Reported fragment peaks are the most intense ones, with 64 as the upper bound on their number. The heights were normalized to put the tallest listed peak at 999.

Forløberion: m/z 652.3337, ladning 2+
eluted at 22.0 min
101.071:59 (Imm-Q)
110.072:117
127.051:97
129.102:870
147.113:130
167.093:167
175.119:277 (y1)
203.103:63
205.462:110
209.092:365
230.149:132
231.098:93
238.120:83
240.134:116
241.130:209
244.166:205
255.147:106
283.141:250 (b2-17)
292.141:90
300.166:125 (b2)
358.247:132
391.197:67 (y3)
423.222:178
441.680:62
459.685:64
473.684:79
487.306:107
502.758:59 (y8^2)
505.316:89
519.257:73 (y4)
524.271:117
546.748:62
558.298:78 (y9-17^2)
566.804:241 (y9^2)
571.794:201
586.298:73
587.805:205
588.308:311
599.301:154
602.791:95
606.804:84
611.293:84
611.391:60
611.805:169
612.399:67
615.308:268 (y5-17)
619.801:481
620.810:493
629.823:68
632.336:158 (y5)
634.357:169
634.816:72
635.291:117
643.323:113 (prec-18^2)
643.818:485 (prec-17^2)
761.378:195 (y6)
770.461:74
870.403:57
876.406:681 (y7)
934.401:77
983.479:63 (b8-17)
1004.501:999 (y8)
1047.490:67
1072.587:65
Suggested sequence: (cam)-NKKDELQSER, probability 0.80; else NK(cam)KDELQSER, probability 0.05; else other, probability 0.15
Source protein: Structural maintenance of chromosomes protein 3 (SMC3, Q9UQE7)
Location: 460-469
Organism: Homo sapiens
Precursor neutral mass: 1302.653 Da

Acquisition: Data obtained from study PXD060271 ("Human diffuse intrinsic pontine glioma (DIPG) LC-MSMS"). Organism(s): Homo sapiens. Proteolytic enzyme: trypsin. Acquisition details: instrument Q Exactive HF, fragmentation HCD.